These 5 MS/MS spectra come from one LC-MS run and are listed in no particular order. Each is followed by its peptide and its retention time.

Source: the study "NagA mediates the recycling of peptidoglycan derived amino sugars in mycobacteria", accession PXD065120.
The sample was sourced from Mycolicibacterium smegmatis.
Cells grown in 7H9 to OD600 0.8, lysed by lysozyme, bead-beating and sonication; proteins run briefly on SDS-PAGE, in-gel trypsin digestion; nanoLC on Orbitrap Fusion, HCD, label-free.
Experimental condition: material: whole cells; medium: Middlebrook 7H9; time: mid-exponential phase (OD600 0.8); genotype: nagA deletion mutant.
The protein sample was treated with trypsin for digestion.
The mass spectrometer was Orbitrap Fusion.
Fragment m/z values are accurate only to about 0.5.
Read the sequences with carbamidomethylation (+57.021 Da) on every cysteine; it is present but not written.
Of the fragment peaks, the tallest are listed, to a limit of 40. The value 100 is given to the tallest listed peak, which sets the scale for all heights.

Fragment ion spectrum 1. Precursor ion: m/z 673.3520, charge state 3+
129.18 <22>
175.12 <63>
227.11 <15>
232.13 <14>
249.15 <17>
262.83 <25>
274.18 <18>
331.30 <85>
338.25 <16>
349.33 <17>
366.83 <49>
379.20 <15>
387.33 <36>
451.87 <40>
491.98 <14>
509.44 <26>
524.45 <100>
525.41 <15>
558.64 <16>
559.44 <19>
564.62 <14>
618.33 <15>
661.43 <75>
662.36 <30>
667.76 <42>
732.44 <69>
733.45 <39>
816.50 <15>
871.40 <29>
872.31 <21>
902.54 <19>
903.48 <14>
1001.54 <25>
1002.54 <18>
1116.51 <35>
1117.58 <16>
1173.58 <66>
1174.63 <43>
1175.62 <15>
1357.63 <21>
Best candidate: LTLRDESADDGIAHHLVR
Confidence: very strong
Assignments: y1 175.12 | y4++ 262.83 | y2 274.18 | y5++ 331.30 | y6++ 366.83 | y3 387.33 | y8++ 451.87 | y9++ 509.44 | y4 524.45 | y4 isotope 525.41 | y15+++ 564.62 | y5 661.43 | y5 isotope 662.36 | y6 732.44 | y6 isotope 733.45 | b15++ 816.50 | y8 902.54 | y8 isotope 903.48 | b9 1001.54 | b9 isotope 1002.54 | b10 1116.51 | b10 isotope 1117.58 | b11 1173.58 | b11 isotope 1174.63 | b13 1357.63
Elution time: 38.0 minutes

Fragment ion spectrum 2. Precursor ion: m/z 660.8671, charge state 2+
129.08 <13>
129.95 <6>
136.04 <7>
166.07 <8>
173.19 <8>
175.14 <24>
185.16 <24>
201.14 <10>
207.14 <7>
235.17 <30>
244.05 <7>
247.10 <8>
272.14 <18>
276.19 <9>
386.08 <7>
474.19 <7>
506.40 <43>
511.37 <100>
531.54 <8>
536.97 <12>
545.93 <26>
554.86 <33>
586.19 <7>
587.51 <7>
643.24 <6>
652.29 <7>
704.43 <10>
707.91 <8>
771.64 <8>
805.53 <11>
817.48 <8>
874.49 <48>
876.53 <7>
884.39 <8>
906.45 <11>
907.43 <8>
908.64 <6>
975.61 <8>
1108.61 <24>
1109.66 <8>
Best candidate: VIPHGLTAELDR
Confidence: very strong
Assignments: y1 175.14 | a2 185.16 | y2-H2O 272.14 | y9++ 506.40 | y10-H2O++ 545.93 | y10++ 554.86 | y6 704.43 | y7 817.48 | y8 874.49 | y10 1108.61 | y10 isotope 1109.66
Elution time: 41.9 minutes

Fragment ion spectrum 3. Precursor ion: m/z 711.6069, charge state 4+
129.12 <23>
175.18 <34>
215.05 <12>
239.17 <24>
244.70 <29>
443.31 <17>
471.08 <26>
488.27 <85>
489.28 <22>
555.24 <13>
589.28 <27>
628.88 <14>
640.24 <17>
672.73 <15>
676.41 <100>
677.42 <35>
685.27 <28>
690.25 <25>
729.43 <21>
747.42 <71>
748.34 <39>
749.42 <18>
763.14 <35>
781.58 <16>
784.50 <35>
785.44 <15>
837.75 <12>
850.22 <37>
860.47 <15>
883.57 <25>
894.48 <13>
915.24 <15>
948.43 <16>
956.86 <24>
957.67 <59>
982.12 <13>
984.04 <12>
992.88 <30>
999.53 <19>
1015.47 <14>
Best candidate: HTIFGEVVDEESQKVVDAIASTPTDR
Confidence: very strong
Assignments: y1 175.18 | b2 239.17 | y4++ 244.70 | y4 488.27 | y4 isotope 489.28 | y5 589.28 | b11++ 628.88 | y6 676.41 | y6 isotope 677.42 | b6 685.27 | y7-H2O 729.43 | y7 747.42 | y7 isotope 748.34 | b7 784.50 | b7 isotope 785.44 | b15++ 850.22 | y8 860.47 | b8 883.57 | b17++ 956.86 | b18++ 992.88
Elution time: 96.1 minutes

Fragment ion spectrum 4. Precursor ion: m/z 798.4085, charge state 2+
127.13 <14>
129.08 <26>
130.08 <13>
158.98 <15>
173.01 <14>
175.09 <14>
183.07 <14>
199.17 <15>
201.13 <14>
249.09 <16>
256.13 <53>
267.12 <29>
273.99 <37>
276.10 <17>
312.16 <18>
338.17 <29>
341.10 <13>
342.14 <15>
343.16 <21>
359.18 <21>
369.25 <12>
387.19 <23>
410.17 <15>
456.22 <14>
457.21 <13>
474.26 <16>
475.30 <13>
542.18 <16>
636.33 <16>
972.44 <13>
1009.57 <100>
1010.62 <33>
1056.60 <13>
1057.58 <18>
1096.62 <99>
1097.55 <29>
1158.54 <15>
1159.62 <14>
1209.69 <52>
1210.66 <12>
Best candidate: GSEILSPLYTAMGTR
Confidence: very strong
Assignments: b2-H2O 127.13 | y1 175.09 | b3-H2O 256.13 | b3 273.99 | y2 276.10 | a4 359.18 | b4-H2O 369.25 | b4 387.19 | y6 636.33 | y9 1009.57 | y9 isotope 1010.62 | y10 1096.62 | y10 isotope 1097.55 | y11 1209.69 | y11 isotope 1210.66
Elution time: 86.1 minutes

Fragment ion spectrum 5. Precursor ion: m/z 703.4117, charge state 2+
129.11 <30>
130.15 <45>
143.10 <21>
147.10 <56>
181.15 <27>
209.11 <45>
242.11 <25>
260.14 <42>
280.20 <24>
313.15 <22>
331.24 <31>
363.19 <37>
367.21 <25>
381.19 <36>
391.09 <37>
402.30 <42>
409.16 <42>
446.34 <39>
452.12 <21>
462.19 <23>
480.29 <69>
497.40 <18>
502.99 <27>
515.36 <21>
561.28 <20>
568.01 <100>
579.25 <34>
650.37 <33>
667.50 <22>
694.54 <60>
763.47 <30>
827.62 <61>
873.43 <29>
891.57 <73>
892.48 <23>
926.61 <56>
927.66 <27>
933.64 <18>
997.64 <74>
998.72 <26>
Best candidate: EAAHAVALQIAALK
Confidence: very strong
Assignments: y1-H2O 129.11 | y1 147.10 | y2-H2O 242.11 | y2 260.14 | y3-H2O 313.15 | y3 331.24 | a4 381.19 | b4-H2O 391.09 | y4 402.30 | b4 409.16 | b9++ 446.34 | b5-H2O 462.19 | b5 480.29 | y5-H2O 497.40 | b10++ 502.99 | y5 515.36 | b6-H2O 561.28 | y11++ 568.01 | b6 579.25 | b7 650.37 | parent-H2O++ 694.54 | b8 763.47 | y8 827.62 | b9-H2O 873.43 | b9 891.57 | b9 isotope 892.48 | y9 926.61 | y9 isotope 927.66 | y10 997.64 | y10 isotope 998.72
Elution time: 52.3 minutes